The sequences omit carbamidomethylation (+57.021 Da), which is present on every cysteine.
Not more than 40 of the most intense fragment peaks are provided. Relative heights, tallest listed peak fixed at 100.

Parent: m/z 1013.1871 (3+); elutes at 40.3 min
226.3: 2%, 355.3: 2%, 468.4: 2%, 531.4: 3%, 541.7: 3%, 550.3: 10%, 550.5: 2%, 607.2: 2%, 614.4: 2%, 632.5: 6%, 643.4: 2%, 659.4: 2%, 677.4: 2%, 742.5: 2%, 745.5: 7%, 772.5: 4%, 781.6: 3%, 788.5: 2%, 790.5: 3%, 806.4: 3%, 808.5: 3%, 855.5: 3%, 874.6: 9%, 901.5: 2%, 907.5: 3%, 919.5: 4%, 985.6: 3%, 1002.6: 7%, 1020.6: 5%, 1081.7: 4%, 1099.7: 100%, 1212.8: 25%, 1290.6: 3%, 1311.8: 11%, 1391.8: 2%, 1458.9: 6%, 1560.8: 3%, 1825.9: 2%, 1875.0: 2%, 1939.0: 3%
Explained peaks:
ion	m/z
y5	531.4
y6 +T	632.5
y7 +L	745.5
y8 +E	874.6
y9 +Q	1002.6
y10 +P	1099.7
y10^2	550.3
y11 +L	1212.8
y12 +V	1311.8
y13 +F	1458.9
b6	677.4
b7 +E	806.4
b8 +I	919.5
b12	1290.6
b15^2 +STT	790.5
b17 +FV	1825.9
b18 +L	1939.0
y9-NH3	985.6
y10-H2O	1081.7
b8-H2O	901.5
b15-H2O^2	781.6
Rank 1: GM[+15.9949]ETLEEIGKGESTTFVLPQELTSLVGR [90%]
Formula: C131H217N33O47S
Calculated mass: 3036.5325 Da
Precursor neutral mass: 3036.539 Da
Order not fixed by the main ion series: G1-E6, G9-E12, S13-T15, S24-R28

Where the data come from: Sample conditions: run type: fraction series; organism: Candidatus Nanohaloarchaeum antarcticus with Halorubrum lacusprofundi (enrichment co-culture); material: cells (whole cell protein extract); extract: SDS-PAGE gel slice, in-gel trypsin digest; fraction: gel slice below 52 kDa. Proteins were proteolysed with trypsin. Note that the instrument was Orbitrap Fusion Lumos. MS2 resolution: low (0.5 m/z tolerance).